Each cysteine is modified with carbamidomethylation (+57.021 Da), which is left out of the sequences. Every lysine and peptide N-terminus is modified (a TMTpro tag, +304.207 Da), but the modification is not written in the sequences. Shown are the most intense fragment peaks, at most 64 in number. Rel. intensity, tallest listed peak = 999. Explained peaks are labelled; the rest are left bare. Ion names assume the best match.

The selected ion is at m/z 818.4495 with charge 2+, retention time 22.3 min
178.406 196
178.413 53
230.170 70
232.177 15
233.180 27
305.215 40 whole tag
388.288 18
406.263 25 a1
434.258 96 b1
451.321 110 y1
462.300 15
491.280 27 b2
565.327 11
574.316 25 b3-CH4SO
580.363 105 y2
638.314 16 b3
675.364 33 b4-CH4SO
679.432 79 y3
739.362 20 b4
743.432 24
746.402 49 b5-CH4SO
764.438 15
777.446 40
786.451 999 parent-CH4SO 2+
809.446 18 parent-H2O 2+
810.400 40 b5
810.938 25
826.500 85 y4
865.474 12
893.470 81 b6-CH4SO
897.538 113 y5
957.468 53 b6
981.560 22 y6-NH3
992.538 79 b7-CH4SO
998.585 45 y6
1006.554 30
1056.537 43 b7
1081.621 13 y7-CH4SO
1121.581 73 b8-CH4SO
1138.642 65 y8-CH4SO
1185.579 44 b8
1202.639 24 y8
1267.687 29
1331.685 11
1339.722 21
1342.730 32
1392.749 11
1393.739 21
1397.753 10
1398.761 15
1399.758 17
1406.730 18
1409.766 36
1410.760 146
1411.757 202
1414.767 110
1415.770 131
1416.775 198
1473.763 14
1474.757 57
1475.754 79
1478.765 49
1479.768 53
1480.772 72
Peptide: EGM[+15.9949]TAFVEK (confidence 0.99)
Chemical formula: C60[13C]14H120N12[15N]4O22S; Calculated mass: 1634.8835 Da; Mass error: +0.6 ppm; Share of listed intensity explained: 56%; Bonds covered: 8 of 8; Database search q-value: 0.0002; Precursor neutral mass: 1634.884 Da

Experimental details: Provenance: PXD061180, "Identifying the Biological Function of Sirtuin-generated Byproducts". This one is from Homo sapiens. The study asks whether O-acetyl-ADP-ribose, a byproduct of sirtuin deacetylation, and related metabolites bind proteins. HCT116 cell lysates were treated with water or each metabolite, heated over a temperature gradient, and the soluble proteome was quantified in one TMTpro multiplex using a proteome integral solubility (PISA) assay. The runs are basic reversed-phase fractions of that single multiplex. Protein digestion was performed with trypsin. Instrument: Orbitrap Fusion Lumos, HCD.